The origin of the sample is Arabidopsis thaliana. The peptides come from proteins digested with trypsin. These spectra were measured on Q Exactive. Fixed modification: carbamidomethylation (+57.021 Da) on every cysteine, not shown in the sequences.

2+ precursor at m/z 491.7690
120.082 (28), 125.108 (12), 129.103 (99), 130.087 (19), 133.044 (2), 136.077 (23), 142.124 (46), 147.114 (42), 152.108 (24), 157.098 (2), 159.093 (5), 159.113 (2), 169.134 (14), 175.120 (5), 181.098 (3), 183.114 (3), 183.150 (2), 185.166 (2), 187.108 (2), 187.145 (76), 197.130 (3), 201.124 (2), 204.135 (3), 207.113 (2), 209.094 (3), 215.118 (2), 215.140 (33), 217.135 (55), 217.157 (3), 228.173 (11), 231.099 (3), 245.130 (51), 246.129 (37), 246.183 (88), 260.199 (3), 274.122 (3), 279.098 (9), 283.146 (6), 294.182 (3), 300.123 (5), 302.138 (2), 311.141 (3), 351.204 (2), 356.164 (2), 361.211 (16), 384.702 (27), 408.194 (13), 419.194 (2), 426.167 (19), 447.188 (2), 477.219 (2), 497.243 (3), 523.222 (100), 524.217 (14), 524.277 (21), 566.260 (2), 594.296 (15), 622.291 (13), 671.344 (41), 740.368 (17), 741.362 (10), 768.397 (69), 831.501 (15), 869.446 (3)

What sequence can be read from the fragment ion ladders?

Since the precursor at m/z 491.7690 has charge 2+, its neutral mass is 981.523 Da.

The y ladder begins at 19.018 (water plus a proton) and is read from the C-terminus:
y1 147.114: +128.096 = K
y2 246.183: +99.069 = V
y3 361.211: +115.028 = D
y4 524.277: +163.066 = Y
y5 671.344: +147.067 = F
y6 768.397: +97.053 = P
y7 869.446: +101.049 = T
From the last y ion to the whole peptide (MH+): 113.08 = L/I

The spectrum matches LTPFYDVK, whose calculated mass is 981.517 Da. Note that the steps do not separate L from I.

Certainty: high, 99%
Annotation:
120.082  imm. F
129.103  y1-H2O
130.087  y1-NH3
136.077  imm. Y
147.114  y1
187.145  a2
197.130  b2-H2O
215.140  b2
217.135  internal-PF-CO
228.173  y2-H2O
245.130  internal-PF
246.183  y2
279.098  internal-YD
283.146  internal-FY-CO
294.182  b3-H2O
311.141  internal-FY
361.211  y3
384.702  y6²⁺
408.194  internal-PFY
426.167  internal-FYD
523.222  internal-PFYD
524.277  y4
622.291  internal-PFYDV
671.344  y5
768.397  y6
869.446  y7